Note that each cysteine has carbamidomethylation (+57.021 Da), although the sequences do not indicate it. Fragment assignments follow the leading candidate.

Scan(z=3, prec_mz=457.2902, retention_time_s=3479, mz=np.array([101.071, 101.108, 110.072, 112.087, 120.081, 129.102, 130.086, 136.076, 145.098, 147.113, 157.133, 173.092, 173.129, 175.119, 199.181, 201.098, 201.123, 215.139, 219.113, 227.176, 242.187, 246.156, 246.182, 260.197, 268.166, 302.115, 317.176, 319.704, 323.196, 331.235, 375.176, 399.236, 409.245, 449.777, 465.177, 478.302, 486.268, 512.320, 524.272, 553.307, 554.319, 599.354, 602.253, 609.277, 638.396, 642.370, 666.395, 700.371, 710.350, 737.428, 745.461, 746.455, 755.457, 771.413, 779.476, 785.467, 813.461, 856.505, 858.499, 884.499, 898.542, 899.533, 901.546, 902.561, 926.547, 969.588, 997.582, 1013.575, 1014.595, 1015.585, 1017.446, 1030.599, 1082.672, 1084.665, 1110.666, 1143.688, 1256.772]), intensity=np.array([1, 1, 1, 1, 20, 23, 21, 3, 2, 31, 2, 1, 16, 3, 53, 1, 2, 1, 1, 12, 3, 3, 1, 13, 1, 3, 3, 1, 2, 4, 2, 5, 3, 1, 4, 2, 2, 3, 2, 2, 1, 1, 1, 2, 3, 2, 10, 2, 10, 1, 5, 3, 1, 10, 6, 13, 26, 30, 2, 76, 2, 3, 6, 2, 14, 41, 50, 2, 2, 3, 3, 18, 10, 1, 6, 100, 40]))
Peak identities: 147.113 y1; 260.197 y2; 331.235 y3; 478.302 y4; 745.461 y7; 1030.599 y9; 1143.688 y10; 1256.772 y11; 227.176 b2; 779.476 b7; 1110.666 b10; 129.102 y1-H2O; 130.086 y1-NH3; 242.187 y2-H2O; 1013.575 y9-NH3; 199.181 a2; 1082.672 a10; 219.113 int(FA); 268.166 int(PGL); 399.236 int(LER); 486.268 int(PGLFA); 512.320 int(LLER); 599.354 int(PGLFAI); 101.108 imm K; 112.087 imm R-NH3; 120.081 imm F
Best candidate: LLLERPGLFAIK
Conf.: very high
Calculated monoisotopic mass: 1368.8493 Da
Bond coverage: 9 of 11
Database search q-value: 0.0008
Protein: Large ribosomal subunit protein uL3m (CAALFM_CR00490WA, A0A1D8PRP6)
Residues: 62-73
Species: Candida albicans
Neutral mass: 1368.849 Da

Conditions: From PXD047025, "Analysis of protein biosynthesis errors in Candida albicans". The origin of the sample is Candida albicans. Experimental condition: strain: T0; genotype: wild type; material: cells; medium: YPD; time: exponential phase (OD 1.0-1.5). The proteins had been digested by trypsin. Run on Q Exactive.